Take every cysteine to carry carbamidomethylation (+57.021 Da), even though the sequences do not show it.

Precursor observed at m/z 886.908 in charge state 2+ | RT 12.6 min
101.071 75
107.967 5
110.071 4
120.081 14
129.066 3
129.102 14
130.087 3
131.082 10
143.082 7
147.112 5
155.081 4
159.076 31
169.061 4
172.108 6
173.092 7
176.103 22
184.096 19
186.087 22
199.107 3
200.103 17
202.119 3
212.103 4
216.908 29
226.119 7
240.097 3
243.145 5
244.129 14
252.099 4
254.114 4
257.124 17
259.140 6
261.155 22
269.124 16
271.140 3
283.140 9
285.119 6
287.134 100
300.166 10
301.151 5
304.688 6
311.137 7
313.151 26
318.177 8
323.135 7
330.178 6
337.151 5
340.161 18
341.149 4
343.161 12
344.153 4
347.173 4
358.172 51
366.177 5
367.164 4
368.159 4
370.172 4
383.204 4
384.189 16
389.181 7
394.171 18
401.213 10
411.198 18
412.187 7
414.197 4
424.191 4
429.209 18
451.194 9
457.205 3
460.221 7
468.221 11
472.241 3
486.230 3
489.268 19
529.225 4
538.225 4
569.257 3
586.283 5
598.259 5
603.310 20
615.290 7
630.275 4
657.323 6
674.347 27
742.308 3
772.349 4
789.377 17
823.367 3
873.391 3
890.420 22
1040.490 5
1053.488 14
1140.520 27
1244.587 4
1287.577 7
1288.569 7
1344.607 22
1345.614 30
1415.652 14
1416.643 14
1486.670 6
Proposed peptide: TGQAAGFSYTDANK[Succinyl]NK (secure, 99%)
Mods: succinylation on K14 | Monoisotopic mass: 1771.8013 Da | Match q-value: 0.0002 | Protein match: Cytochrome c, somatic (Cycs, P62897) | Position in protein: 41-56 | Protein's organism: Mus musculus
Marked peaks: 101.071 imm Q, 120.081 imm F, 129.066 internal AG, 129.102 y1-H2O+, 130.087 y1-NH3+, 131.082 a2+, 143.082 internal AA, 147.112 y1+, 159.076 b2+, 172.108 internal QA-CO, 186.087 internal GQ, 200.103 internal QA, 243.145 y2-H2O+, 244.129 y2-NH3+, 257.124 internal GQA, 259.140 a3+, 261.155 y2+, 269.124 b3-H2O+, 271.140 internal QAA, 287.134 b3+, 330.178 a4+, 340.161 b4-H2O+, 341.149 b4-NH3+, 343.161 internal NK[Succinyl], 347.173 internal AAGF, 358.172 b4+, 401.213 a5+, 411.198 b5-H2O+, 412.187 b5-NH3+, 414.197 internal ANK[Succinyl], 429.209 b5+, 457.205 internal NK[Succinyl]N, 468.221 b6-H2O+, 472.241 y3-NH3+, 486.230 b6+, 489.268 y3+, 529.225 internal DANK[Succinyl], 586.283 y4-NH3+, 603.310 y4+, 615.290 b7-H2O+, 657.323 y5-NH3+, 674.347 y5+, 772.349 y6-NH3+, 789.377 y6+, 873.391 y7-NH3+, 890.420 y7+, 1053.488 y8+, 1140.520 y9+, 1287.577 y10+, 1288.569 y10+ M+1, 1344.607 y11+, 1345.614 y11+ M+1, 1415.652 y12+, 1416.643 y12+ M+1, 1486.670 y13+

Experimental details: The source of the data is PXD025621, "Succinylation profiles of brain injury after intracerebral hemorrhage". The sample material stems from Mus musculus. Sample details: strain: C57BL/6; material: brain tissue; treatment: sham (saline injection); time: 3 days after surgery; extract: succinyllysine-enriched peptides. Digestion of the proteins employed trypsin. Mass spectrometer Q Exactive HF, fragmentation HCD.